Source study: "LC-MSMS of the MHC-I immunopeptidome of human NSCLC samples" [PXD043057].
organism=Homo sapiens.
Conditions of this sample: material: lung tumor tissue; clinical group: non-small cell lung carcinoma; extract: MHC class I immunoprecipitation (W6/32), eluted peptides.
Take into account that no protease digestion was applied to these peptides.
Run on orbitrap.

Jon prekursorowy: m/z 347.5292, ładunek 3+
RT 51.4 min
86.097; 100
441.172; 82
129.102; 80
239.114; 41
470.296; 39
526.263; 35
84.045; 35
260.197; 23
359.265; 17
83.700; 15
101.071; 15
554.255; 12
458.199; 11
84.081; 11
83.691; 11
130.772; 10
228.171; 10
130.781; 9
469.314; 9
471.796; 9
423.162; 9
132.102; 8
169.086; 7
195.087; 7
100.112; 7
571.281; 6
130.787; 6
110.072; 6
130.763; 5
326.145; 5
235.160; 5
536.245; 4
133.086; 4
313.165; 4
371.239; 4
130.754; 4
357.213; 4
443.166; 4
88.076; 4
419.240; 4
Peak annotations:
immonium Q-NH3: 84.05
immonium K-NH3: 84.08
immonium L/I: 86.10
immonium Q: 101.07
immonium H: 110.07
y1: 132.10
VK internal: 228.17
b2: 239.11
y2: 260.20
b3: 326.15
y3: 359.27
b4-H2O: 423.16
b4: 441.17
y4-H2O: 469.31
y4-NH3: 470.30
a5: 526.26
b5-H2O: 536.25
b5: 554.26
Top candidate: THSDIQVKL, near certain, 99%
Formula: C45H77N13O15; Monoisotopic mass: 1039.5662 Da; Matched intensity: 67%; Bonds covered: 7 of 8; Stretches of unproven order: T1-H2